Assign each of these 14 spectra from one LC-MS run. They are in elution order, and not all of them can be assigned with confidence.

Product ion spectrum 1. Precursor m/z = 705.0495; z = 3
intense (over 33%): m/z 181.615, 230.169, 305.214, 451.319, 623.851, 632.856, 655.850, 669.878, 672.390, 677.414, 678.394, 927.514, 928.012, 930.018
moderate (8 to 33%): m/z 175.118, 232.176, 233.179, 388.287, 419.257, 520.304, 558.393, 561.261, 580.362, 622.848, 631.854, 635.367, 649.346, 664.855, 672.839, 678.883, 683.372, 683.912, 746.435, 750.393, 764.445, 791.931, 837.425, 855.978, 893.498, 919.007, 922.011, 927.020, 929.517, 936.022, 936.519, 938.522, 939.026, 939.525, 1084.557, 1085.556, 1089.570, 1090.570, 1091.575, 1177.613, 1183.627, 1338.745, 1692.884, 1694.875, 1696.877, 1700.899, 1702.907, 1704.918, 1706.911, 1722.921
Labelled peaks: 305.214 = cleaved tag | 419.257 = b1 | 451.319 = y1 | 520.304 = b2 | 580.362 = y2 | 635.367 = b6++ | 649.346 = b3 | 669.878 = b7-H3PO4++ | 672.390 = prec-H3PO4+++ | 677.414 = y3 | 683.912 = y7-H3PO4++ | 746.435 = y4-H3PO4 | 750.393 = b4 | 837.425 = b5 | 1338.745 = b7-H3PO4 | 1694.875 = y9
Candidates:
1) [TMTpro]-NTETSK[TMTpro]S[Phospho]PEK[TMTpro]	98%

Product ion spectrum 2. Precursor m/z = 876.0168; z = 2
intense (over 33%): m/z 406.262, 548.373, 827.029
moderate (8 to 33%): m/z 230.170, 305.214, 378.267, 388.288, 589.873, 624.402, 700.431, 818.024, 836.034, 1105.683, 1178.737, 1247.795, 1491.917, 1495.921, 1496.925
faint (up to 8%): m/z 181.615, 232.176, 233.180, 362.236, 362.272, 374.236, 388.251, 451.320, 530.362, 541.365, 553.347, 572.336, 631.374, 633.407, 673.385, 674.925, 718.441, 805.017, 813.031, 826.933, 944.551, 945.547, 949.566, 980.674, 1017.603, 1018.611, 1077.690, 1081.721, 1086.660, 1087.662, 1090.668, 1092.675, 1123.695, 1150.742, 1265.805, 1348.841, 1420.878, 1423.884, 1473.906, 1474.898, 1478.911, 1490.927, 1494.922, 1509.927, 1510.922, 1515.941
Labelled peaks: 305.214 = cleaved tag | 378.267 = a1 | 406.262 = b1 | 451.320 = y1 | 530.362 = y2-H2O | 541.365 = y4++ | 548.373 = y2 | 553.347 = b5-H3PO4++ | 572.336 = b3-H3PO4 | 624.402 = y6-H3PO4++ | 673.385 = y6++ | 827.029 = prec-H3PO4++ | 980.674 = y3 | 1081.721 = y4 | 1105.683 = b5-H3PO4 | 1150.742 = y5-H3PO4 | 1247.795 = y6-H3PO4
Candidates:
1) [TMTpro]-TPS[Phospho]TK[TMTpro]PK[TMTpro]	90%
2) [TMTpro]-T[Phospho]PSTK[TMTpro]PK[TMTpro]	10%

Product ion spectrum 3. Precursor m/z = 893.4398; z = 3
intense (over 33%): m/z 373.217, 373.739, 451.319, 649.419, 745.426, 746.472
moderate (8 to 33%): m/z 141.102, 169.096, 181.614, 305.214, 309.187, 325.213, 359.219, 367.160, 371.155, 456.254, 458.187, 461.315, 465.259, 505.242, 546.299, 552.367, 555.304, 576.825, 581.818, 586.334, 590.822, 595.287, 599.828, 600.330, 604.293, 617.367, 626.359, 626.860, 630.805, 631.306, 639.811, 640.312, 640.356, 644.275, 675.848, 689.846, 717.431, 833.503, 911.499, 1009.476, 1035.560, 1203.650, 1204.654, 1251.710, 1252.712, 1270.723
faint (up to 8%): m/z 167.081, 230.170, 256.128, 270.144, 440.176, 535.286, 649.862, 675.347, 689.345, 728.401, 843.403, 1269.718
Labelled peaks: 141.102 = PA-CO internal | 169.096 = PA internal | 256.128 = PAS internal | 270.144 = PTA internal | 305.214 = cleaved tag | 309.187 = b3-H3PO4++ | 325.213 = y3++ | 371.155 = PASD internal | 373.217 = b4-H3PO4++ | 373.739 = y4++ | 451.319 = y1 | 458.187 = PASDS internal | 461.315 = b1 | 505.242 = b6-H3PO4++ | 552.367 = y2 | 604.293 = b8-H3PO4++ | 617.367 = b3-H3PO4 | 639.811 = b9-H3PO4++ | 640.312 = b9-H3PO4++ M+1 | 644.275 = b8-H2O++ | 649.419 = y3 | 689.345 = b10-H3PO4++ | 689.846 = b10-H3PO4++ M+1 | 745.426 = b4-H3PO4 | 746.472 = y4 | 833.503 = y5 | 843.403 = b4 | 1009.476 = b6-H3PO4 | 1035.560 = y7 | 1203.650 = y9 | 1204.654 = y9 M+1
Candidates:
1) [TMTpro]-RSS[Phospho]QPS[Phospho]PTAVPASDSPPTK[TMTpro]	60%
2) [TMTpro]-RS[Phospho]SQPS[Phospho]PTAVPASDSPPTK[TMTpro]	35%

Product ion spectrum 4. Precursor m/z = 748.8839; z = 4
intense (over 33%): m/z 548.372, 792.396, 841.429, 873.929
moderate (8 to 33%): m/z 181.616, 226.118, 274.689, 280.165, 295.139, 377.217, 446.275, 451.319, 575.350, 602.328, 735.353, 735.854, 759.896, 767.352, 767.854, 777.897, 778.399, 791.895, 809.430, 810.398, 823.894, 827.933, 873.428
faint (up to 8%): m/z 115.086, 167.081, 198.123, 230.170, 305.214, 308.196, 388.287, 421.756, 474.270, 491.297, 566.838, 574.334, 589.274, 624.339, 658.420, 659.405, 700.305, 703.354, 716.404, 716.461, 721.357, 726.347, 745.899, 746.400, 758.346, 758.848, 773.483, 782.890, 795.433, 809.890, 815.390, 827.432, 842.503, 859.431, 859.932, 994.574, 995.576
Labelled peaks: 274.689 = y2++ | 305.214 = cleaved tag | 308.196 = PPL internal | 421.756 = y5-H3PO4++ | 451.319 = y1 | 548.372 = y2 | 575.350 = y8-H3PO4++ | 624.339 = y8++ | 658.420 = y3-H2O | 659.405 = y3-NH3 | 700.305 = PPLS[Phospho]PQ internal | 758.346 = b10-H2O++ | 758.848 = b10-H2O++ M+1 | 767.352 = b10++ | 767.854 = b10++ M+1 | 773.483 = y4 | 823.894 = b11++ | 842.503 = y5-H3PO4 | 873.428 = b12++ | 873.929 = b12++ M+1
Candidates:
1) [TMTpro]-M[Oxidation]ESM[Oxidation]NRPYTSLVPPLS[Phospho]PQPK[TMTpro]	90%

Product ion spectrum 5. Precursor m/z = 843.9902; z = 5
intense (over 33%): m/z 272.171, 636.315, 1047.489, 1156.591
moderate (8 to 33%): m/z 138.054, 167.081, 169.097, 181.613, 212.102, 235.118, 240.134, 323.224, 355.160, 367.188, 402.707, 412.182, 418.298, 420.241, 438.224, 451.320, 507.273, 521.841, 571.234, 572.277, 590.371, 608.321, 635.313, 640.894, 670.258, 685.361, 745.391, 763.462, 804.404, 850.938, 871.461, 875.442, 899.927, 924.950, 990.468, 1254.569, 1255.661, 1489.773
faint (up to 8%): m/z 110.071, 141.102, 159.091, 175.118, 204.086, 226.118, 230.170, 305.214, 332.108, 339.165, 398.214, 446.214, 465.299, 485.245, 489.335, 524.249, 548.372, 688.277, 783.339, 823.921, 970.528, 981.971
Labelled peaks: 110.071 = H immonium | 141.102 = PA-CO internal | 169.097 = PA internal | 175.118 = y1 | 212.102 = PN internal | 226.118 = GPA internal | 235.118 = PH internal | 240.134 = PAA internal | 272.171 = y2 | 305.214 = cleaved tag | 332.108 = SED internal | 355.160 = PAAD internal | 398.214 = y4-H3PO4 | 412.182 = PAADG internal | 420.241 = b1 | 446.214 = PNPH internal | 485.245 = y5-H3PO4 | 507.273 = b2 | 571.234 = PAASED internal | 572.277 = y6-H3PO4 | 608.321 = a3 | 636.315 = b3 | 670.258 = y6 | 685.361 = y7-H3PO4 | 745.391 = y15-H3PO4++ | 783.339 = y7 | 804.404 = b5 | 850.938 = y17-H3PO4++ | 871.461 = y9-H3PO4 | 875.442 = b6 | 899.927 = y17++ | 970.528 = y10-H3PO4 | 990.468 = b7 | 1047.489 = b8 | 1156.591 = y12-H3PO4 | 1254.569 = y12 | 1255.661 = y13-H3PO4 | 1489.773 = y15-H3PO4
Candidates:
1) [TMTpro]-DSEPAADGPAASEDPSATESDLPNPHVGEVSVLSSGS[Phospho]PR	98%

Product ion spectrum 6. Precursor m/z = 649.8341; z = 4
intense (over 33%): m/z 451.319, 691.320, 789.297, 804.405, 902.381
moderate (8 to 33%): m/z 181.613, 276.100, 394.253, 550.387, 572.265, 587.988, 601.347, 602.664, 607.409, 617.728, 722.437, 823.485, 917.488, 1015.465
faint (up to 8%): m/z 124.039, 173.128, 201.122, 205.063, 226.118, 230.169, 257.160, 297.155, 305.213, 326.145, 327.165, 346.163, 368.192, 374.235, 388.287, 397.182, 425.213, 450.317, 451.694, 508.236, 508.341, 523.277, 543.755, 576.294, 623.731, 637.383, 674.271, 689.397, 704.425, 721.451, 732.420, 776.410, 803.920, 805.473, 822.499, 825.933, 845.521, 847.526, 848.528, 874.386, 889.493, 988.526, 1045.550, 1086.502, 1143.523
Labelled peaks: 173.128 = VT-CO internal | 201.122 = VT internal | 205.063 = GM[Oxidation] internal | 276.100 = AGM[Oxidation] internal | 305.213 = cleaved tag | 451.319 = y1 | 550.387 = y2 | 576.294 = b3-H3PO4 | 607.409 = y3 | 674.271 = b3 | 691.320 = b4-H3PO4 | 704.425 = y4-NH3 | 721.451 = y4 | 789.297 = b4 | 804.405 = b5-H3PO4 | 805.473 = y5-NH3 | 822.499 = y5 | 874.386 = a5 | 902.381 = b5 | 917.488 = b6-H3PO4 | 988.526 = b7-H3PO4 | 1015.465 = b6 | 1045.550 = b8-H3PO4 | 1086.502 = b7 | 1143.523 = b8
Candidates:
1) [TMTpro]-S[Phospho]SDDLLAGM[Oxidation]AGGVTVTNGVK[TMTpro]	60%
2) [TMTpro]-SS[Phospho]DDLLAGM[Oxidation]AGGVTVTNGVK[TMTpro]	40%

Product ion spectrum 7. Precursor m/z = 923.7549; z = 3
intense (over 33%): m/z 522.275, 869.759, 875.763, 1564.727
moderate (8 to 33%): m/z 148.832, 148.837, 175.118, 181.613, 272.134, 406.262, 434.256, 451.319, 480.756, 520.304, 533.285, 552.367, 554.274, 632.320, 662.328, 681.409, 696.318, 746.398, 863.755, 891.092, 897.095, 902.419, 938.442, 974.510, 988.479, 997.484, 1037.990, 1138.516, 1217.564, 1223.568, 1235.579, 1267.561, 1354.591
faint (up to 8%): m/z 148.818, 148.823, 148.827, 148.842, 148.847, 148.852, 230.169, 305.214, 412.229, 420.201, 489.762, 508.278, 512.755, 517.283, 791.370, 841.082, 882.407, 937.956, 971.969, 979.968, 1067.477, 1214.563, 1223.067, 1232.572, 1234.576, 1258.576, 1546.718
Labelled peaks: 175.118 = y1 | 272.134 = y2-NH3 | 305.214 = cleaved tag | 406.262 = a1 | 420.201 = y3 | 434.256 = b1 | 512.755 = b6++ | 533.285 = y4 | 554.274 = b7-H3PO4++ | 632.320 = b3-CH4SO | 662.328 = y5 | 696.318 = b3 | 791.370 = y6 | 891.092 = prec-H3PO4+++ | 902.419 = prec-CH4SO+++ | 937.956 = y16-H3PO4++ | 938.442 = y7 | 988.479 = y17-H3PO4++ | 1067.477 = y8 | 1138.516 = y9 | 1267.561 = y10 | 1354.591 = y11 | 1546.718 = y13-H2O | 1564.727 = y13
Candidates:
1) [TMTpro]-EM[Oxidation]DTART[Phospho]PLSEAEFEEIMNR	98%

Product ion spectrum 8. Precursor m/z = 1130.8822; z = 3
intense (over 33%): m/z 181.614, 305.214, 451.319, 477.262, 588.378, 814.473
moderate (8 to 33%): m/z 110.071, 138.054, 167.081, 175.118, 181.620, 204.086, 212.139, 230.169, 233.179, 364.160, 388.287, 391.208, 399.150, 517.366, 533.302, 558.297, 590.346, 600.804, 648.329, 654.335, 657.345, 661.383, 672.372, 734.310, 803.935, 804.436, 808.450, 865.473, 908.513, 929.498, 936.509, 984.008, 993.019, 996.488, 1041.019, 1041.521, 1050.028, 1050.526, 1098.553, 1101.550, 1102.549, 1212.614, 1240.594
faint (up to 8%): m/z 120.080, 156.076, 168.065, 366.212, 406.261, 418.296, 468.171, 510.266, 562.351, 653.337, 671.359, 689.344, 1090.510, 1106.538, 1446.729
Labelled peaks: 110.071 = H immonium | 120.080 = F immonium | 305.214 = cleaved tag | 364.160 = PEH internal | 399.150 = DDPA internal | 451.319 = y1 | 477.262 = b2 | 562.351 = a3 | 588.378 = y2 | 590.346 = b3 | 661.383 = b4 | 672.372 = b11++ | 803.935 = b14-H3PO4++ | 804.436 = b14-H3PO4++ M+1 | 808.450 = b5 | 814.473 = y4 | 865.473 = b6 | 908.513 = a7 | 929.498 = y5 | 936.509 = b7 | 1041.019 = b18-H3PO4++ | 1041.521 = b18-H3PO4++ M+1 | 1212.614 = y8
Candidates:
1) [TMTpro]-GDLAFGAPGPRPPS[Phospho]PFDDPADDPEHK[TMTpro]	99%

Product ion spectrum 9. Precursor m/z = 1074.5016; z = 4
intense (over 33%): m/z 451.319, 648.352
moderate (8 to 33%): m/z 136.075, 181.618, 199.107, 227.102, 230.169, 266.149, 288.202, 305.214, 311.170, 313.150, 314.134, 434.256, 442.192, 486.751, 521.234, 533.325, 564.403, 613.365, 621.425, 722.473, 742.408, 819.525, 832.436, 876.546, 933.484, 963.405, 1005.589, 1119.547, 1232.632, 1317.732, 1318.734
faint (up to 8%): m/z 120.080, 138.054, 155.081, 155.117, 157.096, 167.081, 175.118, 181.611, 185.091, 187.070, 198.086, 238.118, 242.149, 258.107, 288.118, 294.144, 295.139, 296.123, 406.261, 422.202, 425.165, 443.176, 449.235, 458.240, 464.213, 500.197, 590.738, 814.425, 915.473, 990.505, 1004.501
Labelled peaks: 155.081 = GP internal | 157.096 = PS-CO internal | 167.081 = PS-H2O internal | 185.091 = PS internal | 187.070 = GE internal | 199.107 = PT internal | 227.102 = PE internal | 242.149 = LQ internal | 258.107 = QE internal | 288.118 = TGE internal | 295.139 = PSQ-H2O internal | 305.214 = cleaved tag | 313.150 = PSQ internal | 406.261 = a1 | 434.256 = b1 | 442.192 = PSQE internal | 451.319 = y1 | 533.325 = b2 | 564.403 = y2 | 621.425 = y3 | 648.352 = b3 | 722.473 = y4 | 814.425 = b5-H2O | 819.525 = y5 | 832.436 = b5 | 876.546 = y6 | 915.473 = b6-H2O | 933.484 = b6 | 990.505 = b7 | 1005.589 = y7 | 1119.547 = b8 | 1232.632 = b9 | 1317.732 = y10 | 1318.734 = y10 M+1
Candidates:
1) [TMTpro]-EVDPSTGELQS[Phospho]LQMPES[Phospho]EGPSSLDPSQEGPTGLK[TMTpro]	20%
2) [TMTpro]-EVDPSTGELQS[Phospho]LQMPESEGPS[Phospho]SLDPSQEGPTGLK[TMTpro]	15%
3) [TMTpro]-EVDPSTGELQS[Phospho]LQMPESEGPSS[Phospho]LDPSQEGPTGLK[TMTpro]	15%
4) [TMTpro]-EVDPSTGELQSLQMPESEGPS[Phospho]S[Phospho]LDPSQEGPTGLK[TMTpro]	10%
5) another sequence or form	40%

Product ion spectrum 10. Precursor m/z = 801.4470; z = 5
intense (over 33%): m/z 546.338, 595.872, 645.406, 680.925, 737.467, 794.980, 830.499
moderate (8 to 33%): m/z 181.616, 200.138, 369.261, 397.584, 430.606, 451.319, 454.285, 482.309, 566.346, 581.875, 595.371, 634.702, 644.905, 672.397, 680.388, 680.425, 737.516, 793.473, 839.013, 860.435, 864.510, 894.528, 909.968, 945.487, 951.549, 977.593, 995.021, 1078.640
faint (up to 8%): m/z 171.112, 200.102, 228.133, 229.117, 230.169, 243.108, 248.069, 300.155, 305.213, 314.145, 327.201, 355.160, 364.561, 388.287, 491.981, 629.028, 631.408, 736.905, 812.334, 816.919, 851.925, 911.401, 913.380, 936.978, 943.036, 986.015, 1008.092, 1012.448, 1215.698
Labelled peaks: 171.112 = VA internal | 200.102 = AQ internal | 200.138 = QV-CO internal | 228.133 = QV internal | 229.117 = LD internal | 243.108 = QN internal | 248.069 = SC[Carbamidomethyl] internal | 300.155 = ALD internal | 305.213 = cleaved tag | 314.145 = AQN internal | 327.201 = QVV internal | 355.160 = PEQ internal | 369.261 = b1++ | 451.319 = y1 | 482.309 = b3++ | 546.338 = b4++ | 566.346 = y2 | 595.872 = b5++ | 645.406 = b6++ | 680.388 = y3 | 680.925 = b7++ | 736.905 = y11++ | 737.467 = b8++ | 737.516 = b1 | 793.473 = y4 | 794.980 = b9++ | 816.919 = y12++ | 830.499 = b10++ | 851.925 = y13-NH3++ | 860.435 = y13++ | 864.510 = y5 | 894.528 = b11++ | 909.968 = y14++ | 936.978 = y15-NH3++ | 943.036 = b12-NH3++ | 945.487 = y15++ | 951.549 = b12++ | 977.593 = y6 | 986.015 = y16-H2O++ | 995.021 = y16++ | 1008.092 = b13++ | 1078.640 = y7 | 1215.698 = y8
Candidates:
1) [TMTpro]-K[TMTpro]PEQVVALDAQNIVAVSC[Carbamidomethyl]GEAHTLALNDK[TMTpro]	99%

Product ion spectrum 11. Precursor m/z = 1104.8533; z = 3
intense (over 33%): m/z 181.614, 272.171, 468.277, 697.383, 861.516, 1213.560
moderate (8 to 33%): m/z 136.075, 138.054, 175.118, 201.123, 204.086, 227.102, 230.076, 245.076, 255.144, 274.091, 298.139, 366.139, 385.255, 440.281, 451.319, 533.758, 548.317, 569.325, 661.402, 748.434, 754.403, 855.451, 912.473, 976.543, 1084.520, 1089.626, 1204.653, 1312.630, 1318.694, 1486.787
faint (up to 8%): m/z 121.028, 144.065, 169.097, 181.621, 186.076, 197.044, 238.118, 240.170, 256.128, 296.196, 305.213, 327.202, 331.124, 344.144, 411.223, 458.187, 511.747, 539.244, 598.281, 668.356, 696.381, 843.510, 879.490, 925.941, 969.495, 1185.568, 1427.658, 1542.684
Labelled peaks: 136.075 = Y immonium | 175.118 = y1 | 201.123 = LS internal | 230.076 = ND internal | 245.076 = DE internal | 255.144 = y2-NH3 | 272.171 = y2 | 305.213 = cleaved tag | 331.124 = TGGD internal | 344.144 = DEV internal | 366.139 = VS[Phospho]V internal | 385.255 = y3 | 440.281 = a1 | 458.187 = NDID internal | 468.277 = b1 | 548.317 = y4 | 569.325 = b2 | 661.402 = y5 | 697.383 = b3 | 748.434 = y6 | 754.403 = b4 | 843.510 = y7-H2O | 855.451 = b5 | 861.516 = y7 | 912.473 = b6 | 969.495 = b7 | 976.543 = y8 | 1084.520 = b8 | 1089.626 = y9 | 1185.568 = a9 | 1204.653 = y10 | 1213.560 = b9 | 1312.630 = b10 | 1318.694 = y11 | 1427.658 = b11 | 1486.787 = y13-H3PO4 | 1542.684 = b12
Candidates:
1) [TMTpro]-YTQGTGGDEVDDSVS[Phospho]VNDIDLSLYIPR	90%
2) [TMTpro]-YTQGTGGDEVDDS[Phospho]VSVNDIDLSLYIPR	5%

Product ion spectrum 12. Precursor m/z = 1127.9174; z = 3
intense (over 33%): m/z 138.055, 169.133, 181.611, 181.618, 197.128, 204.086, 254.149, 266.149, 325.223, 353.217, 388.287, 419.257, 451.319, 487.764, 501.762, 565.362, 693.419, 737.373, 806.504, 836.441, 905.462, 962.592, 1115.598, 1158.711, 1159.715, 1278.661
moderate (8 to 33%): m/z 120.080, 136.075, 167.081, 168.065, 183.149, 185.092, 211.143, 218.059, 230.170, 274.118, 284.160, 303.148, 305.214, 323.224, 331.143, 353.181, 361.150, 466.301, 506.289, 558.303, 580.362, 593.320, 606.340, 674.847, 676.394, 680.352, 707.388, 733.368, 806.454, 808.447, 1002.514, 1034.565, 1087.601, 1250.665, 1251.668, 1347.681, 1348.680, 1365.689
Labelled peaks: 120.080 = F immonium | 136.075 = Y immonium | 167.081 = SP-H2O internal | 169.133 = PV-CO internal | 183.149 = PL-CO internal | 185.092 = SP internal | 197.128 = PV internal | 211.143 = PL internal | 218.059 = C[Carbamidomethyl]G internal | 254.149 = PVG internal | 266.149 = SPV-H2O internal | 284.160 = SPV internal | 305.214 = cleaved tag | 331.143 = C[Carbamidomethyl]GI internal | 353.217 = PVGV internal | 419.257 = b1 | 451.319 = y1 | 466.301 = PVGVL internal | 506.289 = b2 | 565.362 = y2 | 593.320 = b3 | 676.394 = y3-NH3 | 680.352 = b4 | 693.419 = y3 | 737.373 = b5 | 806.504 = y4 | 808.447 = a6 | 836.441 = b6 | 905.462 = b7-H3PO4 | 962.592 = y6 | 1002.514 = b8-H3PO4 | 1115.598 = b9-H3PO4 | 1158.711 = y8 | 1159.715 = y8 M+1 | 1278.661 = b10-H3PO4 | 1365.689 = b11-H3PO4
Candidates:
1) [TMTpro]-NSSSGVS[Phospho]PLYSPVSFC[Carbamidomethyl]GIPVGVLQNK[TMTpro]	99%

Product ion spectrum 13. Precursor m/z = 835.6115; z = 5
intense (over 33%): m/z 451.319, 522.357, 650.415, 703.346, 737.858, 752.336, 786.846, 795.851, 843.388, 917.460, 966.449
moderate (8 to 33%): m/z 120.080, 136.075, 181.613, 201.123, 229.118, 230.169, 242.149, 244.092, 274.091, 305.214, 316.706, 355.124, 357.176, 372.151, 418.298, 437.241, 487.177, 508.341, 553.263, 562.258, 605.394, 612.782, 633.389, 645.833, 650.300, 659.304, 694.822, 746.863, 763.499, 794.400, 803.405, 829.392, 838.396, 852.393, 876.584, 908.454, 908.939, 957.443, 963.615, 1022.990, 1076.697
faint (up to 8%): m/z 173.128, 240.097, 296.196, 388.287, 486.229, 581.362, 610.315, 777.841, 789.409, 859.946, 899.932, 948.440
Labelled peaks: 173.128 = SL-CO internal | 201.123 = SL internal | 229.118 = LD internal | 242.149 = LQ internal | 244.092 = DQ internal | 305.214 = cleaved tag | 357.176 = QDL internal | 372.151 = DQQ internal | 437.241 = b5-H3PO4++ | 451.319 = y1 | 486.229 = b5++ | 487.177 = DQQD internal | 522.357 = y2 | 610.315 = b9-H3PO4++ | 633.389 = y3-NH3 | 645.833 = b10-H3PO4++ | 650.300 = b9-H2O++ | 650.415 = y3 | 659.304 = b9++ | 694.822 = b10++ | 703.346 = b11-H3PO4++ | 746.863 = b12-H3PO4++ | 752.336 = b11++ | 763.499 = y4 | 786.846 = b12-H2O++ | 795.851 = b12++ | 803.405 = b13-H3PO4++ | 843.388 = b13-H2O++ | 852.393 = b13++ | 859.946 = b14-H3PO4++ | 876.584 = y5 | 899.932 = b14-H2O++ | 908.939 = b14++ | 917.460 = b15-H3PO4++ | 957.443 = b15-H2O++ | 963.615 = y6 | 966.449 = b15++ | 1022.990 = b16++ | 1076.697 = y7
Candidates:
1) [TMTpro]-DRLS[Phospho]DSTTGADSLLDISS[Phospho]EADQQDLLSLLQAK[TMTpro]	60%
2) [TMTpro]-DRLS[Phospho]DSTTGADSLLDIS[Phospho]SEADQQDLLSLLQAK[TMTpro]	30%

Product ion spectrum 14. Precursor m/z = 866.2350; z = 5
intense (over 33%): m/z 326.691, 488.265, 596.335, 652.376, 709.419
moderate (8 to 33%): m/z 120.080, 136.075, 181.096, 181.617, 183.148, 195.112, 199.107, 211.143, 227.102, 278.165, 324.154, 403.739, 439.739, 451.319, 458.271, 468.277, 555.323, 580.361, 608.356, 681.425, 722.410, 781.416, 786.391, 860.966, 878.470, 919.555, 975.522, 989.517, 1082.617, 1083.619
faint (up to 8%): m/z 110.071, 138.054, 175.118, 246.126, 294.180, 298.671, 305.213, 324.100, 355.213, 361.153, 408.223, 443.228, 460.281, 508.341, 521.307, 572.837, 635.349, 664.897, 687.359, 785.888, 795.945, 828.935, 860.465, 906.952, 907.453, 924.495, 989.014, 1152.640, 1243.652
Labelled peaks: 110.071 = H immonium | 136.075 = Y immonium | 175.118 = y1 | 183.148 = LP-CO internal | 195.112 = PP internal | 199.107 = EP-CO internal | 211.143 = LP internal | 227.102 = EP internal | 278.165 = y5++ | 294.180 = PPV internal | 305.213 = cleaved tag | 324.100 = YC[Carbamidomethyl] internal | 324.154 = EPP internal | 326.691 = y6++ | 408.223 = PPVN internal | 439.739 = y8++ | 458.271 = y4 | 468.277 = b1 | 488.265 = y9++ | 521.307 = PPVNL internal | 555.323 = y5 | 596.335 = b2 | 635.349 = y6-NH3 | 652.376 = y6 | 681.425 = a3 | 709.419 = b3 | 781.416 = y7 | 860.465 = y8-H2O | 878.470 = y8 | 919.555 = b5 | 975.522 = y9 | 1082.617 = b6 | 1083.619 = b6 M+1
Candidates:
1) [TMTpro]-YQLPIYC[Carbamidomethyl]LS[Phospho]PPVNLLLEHTEEESLEPPEPPPSVR	65%
2) [TMTpro]-YQLPIYC[Carbamidomethyl]LSPPVNLLLEHTEEES[Phospho]LEPPEPPPSVR	15%
3) [TMTpro]-YQLPIYC[Carbamidomethyl]LSPPVNLLLEHT[Phospho]EEESLEPPEPPPSVR	5%

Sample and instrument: This one is from Homo sapiens. Urea lysis, reduction/alkylation, LysC/trypsin digestion, TMT16 labelling, pooling, Fe-NTA phosphopeptide enrichment, StageTip desalting; hrMS2 on Orbitrap Eclipse (flow-through fractionated by basic reverse phase for RTS-SPS-MS3). Conditions of this sample: strain: RPE1; material: cells; tmt mix: wild type and Cdh1 mutant, barasertib and untreated. The protease here was trypsin. Instrument: Orbitrap Eclipse, HCD.